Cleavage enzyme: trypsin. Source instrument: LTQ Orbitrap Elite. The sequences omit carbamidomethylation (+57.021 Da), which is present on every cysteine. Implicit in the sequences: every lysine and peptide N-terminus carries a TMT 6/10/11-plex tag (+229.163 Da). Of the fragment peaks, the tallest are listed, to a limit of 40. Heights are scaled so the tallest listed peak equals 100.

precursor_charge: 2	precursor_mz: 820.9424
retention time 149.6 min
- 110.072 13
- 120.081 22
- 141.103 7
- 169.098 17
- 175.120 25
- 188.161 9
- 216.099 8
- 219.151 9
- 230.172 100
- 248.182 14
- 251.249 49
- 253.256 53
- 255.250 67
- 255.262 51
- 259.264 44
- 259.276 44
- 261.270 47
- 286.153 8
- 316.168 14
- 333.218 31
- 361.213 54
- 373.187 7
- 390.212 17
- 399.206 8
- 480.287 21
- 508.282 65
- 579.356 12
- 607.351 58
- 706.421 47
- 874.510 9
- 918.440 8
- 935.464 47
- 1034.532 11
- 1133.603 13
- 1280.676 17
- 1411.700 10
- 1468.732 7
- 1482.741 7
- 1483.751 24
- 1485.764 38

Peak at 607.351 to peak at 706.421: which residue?
Gap of 99.070 observed, consistent with residue mass 99.068 for valine (V).

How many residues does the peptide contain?
Peptide length = 12 residues.

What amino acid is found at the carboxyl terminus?
Arginine [R].

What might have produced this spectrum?
MFVVPAFTESQR - 0.99

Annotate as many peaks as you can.
120.081,imm. F
141.103,int(PA-CO)
169.098,int(PA)
175.120,y1
216.099,int(SQ)
230.172,intact tag
286.153,y2-NH3
316.168,int(PAF)
333.218,a1
361.213,b1
373.187,y3-NH3
390.212,y3
480.287,a2
508.282,b2
579.356,a3
607.351,b3
706.421,b4
874.510,b6
918.440,y8-NH3
935.464,y8
1034.532,y9
1133.603,y10
1280.676,y11

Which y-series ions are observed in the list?
y1, y3, y8, y9, y10 and y11.

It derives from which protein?
Phospholipase D3/4 (MGAL_10B074330, A0A8B6CBA6), residues 393 to 404.